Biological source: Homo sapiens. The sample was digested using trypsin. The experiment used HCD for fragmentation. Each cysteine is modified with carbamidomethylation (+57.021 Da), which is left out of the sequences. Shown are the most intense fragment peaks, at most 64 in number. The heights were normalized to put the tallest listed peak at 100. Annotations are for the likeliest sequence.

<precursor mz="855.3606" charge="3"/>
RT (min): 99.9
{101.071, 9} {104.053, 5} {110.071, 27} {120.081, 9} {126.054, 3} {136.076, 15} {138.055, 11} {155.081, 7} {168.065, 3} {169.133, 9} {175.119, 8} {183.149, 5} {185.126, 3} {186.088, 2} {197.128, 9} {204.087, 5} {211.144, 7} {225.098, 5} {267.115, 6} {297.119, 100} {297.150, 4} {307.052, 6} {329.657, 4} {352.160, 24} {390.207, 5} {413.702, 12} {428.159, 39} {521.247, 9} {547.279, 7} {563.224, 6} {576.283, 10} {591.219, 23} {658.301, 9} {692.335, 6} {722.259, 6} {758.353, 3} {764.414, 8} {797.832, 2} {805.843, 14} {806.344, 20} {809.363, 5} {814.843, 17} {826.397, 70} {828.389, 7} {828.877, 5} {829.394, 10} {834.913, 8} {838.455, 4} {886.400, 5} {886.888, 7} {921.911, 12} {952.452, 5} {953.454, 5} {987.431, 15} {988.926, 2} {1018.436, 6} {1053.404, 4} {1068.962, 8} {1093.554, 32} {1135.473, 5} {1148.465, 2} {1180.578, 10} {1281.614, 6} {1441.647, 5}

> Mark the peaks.
175.119 → y_1+
390.207 → y_3+
521.247 → y_4+
658.301 → y_5+
329.657 → y_5++
826.397 → y_7+
413.702 → y_7++
1093.554 → y_10+
547.279 → y_10++
1180.578 → y_11+
1281.614 → y_12+
1441.647 → y_13+
828.877 → y_15++
886.400 → y_16++
921.911 → y_17++
987.431 → y_18++
1068.962 → y_19++
297.119 → b_3+
428.159 → b_4+
591.219 → b_5+
722.259 → b_6+
809.363 → y_7-NH3+
563.224 → a_5+
155.081 → int PG
183.149 → int IP-CO
186.088 → int GQ
211.144 → int IP
101.071 → Q immonium
104.053 → M immonium
110.071 → H immonium
136.076 → Y immonium

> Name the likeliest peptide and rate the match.
[-17.0265]-QGQMYMADSQCTSPGIPAHMQSR, very strong, 99%

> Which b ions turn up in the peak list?
b3, b4, b5 and b6.